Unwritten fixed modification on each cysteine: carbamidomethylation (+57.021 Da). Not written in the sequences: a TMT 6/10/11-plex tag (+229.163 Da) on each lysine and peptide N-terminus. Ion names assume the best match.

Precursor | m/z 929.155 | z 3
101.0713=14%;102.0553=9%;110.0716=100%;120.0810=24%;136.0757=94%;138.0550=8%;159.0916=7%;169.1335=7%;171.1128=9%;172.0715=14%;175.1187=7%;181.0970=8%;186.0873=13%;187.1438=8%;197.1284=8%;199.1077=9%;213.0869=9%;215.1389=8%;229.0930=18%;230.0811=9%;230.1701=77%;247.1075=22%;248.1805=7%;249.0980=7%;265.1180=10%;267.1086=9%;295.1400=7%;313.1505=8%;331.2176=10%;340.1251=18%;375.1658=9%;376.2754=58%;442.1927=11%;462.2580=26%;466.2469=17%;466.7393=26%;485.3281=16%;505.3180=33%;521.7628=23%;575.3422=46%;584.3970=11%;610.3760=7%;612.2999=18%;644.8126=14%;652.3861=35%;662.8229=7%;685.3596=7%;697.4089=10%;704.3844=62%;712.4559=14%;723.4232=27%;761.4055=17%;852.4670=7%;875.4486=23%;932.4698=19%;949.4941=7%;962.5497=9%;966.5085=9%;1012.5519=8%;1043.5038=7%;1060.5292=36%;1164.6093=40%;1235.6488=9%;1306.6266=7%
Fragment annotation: 376.2754 [y1 +K], 505.3180 [y2 +E], 652.3861 [y3 +F], 723.4232 [y4 +A], 852.4670 [y5 +E], 966.5085 [y6 +N], 1164.6093 [y8 +PT], 1235.6488 [y9 +A], 331.2176 [b1 +T], 462.2580 [b2 +M], 575.3422 [b3 +L], 704.3844 [b4 +E], 761.4055 [b5 +G], 875.4486 [b6 +N], 932.4698 [b7 +G], 1060.5292 [b8 +Q], 1043.5038 [b8-NH3], 1306.6266 [b10-H2O], 171.1128 [int. PT-CO], 172.0715 [int. GN], 181.0970 [int. PT-H2O], 186.0873 [int. GQ], 187.1438 [int. TL-CO], 197.1284 [int. TL-H2O], 199.1077 [int. PT], 215.1389 [int. TL], 229.0930 [int. GNG], 247.1075 [int. YT-H2O], 265.1180 [int. YT], 295.1400 [int. PTN-H2O], 313.1505 [int. PTN], 442.1927 [int. PTNE], 101.0713 [immonium Q], 102.0553 [immonium E], 120.0810 [immonium F], 136.0757 [immonium Y], 230.1701 [intact tag]
Rank 1: TMLEGNGQYTLLAPTNEAFEK (firm)
PTMs: only the fixed ones
Monoisotopic mass: 2784.4410 Da
Bonds covered: 16 of 20
From protein: Transforming growth factor-beta-induced protein ig-h3 (TGFBI, Q15582)
Position in protein: 267-287
Organism: Homo sapiens

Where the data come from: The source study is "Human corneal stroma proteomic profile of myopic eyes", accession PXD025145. The specimen is from Homo sapiens. Cross-sectional case-control study comparing the corneal stroma proteome of eyes with low versus high myopia, using lenticules removed during small incision lenticule extraction surgery. Nine eyes per group were pooled into three mixtures per group, labelled with TMT and analysed together in one multiplex split into fractions; key proteins were validated by PRM. Conditions of this sample: run type: fraction series; material: corneal stroma tissue (surgical lenticule); clinical group: myopia; tmt channels: low myopia (3 pools) and high myopia (3 pools); fraction: fraction 8. Proteins were digested with trypsin. Tandem mass spectra were obtained on Q Exactive by means of HCD fragmentation.